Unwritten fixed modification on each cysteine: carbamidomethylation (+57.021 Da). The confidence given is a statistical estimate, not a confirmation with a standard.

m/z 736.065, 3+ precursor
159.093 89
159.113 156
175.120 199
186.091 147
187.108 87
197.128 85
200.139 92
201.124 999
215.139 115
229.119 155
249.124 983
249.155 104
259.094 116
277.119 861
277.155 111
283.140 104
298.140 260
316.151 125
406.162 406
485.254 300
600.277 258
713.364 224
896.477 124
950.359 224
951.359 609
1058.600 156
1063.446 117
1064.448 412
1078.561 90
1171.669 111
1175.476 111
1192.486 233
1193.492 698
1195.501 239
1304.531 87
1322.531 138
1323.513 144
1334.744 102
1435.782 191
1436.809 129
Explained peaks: 201.124 = a2+, 229.119 = b2+, 298.140 = b3-H2O+, 316.151 = b3+, 896.477 = y15++, 1058.600 = y9+, 1171.669 = y10+, 1334.744 = y11+, 1435.782 = y12+
Proposed peptide: DISVENLTYLNTYHLAIVK, good, 90%
Elemental formula: C101H160N24O31
Calculated monoisotopic mass: 2205.1681 Da
Intensity explained: 22%
Residues the ladder does not order: D1-I2, E5-L7, N11-K19

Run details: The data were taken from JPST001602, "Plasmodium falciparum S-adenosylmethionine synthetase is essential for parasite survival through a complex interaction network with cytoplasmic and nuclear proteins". Enzyme used for proteolysis: trypsin. Spectra were acquired by HCD fragmentation.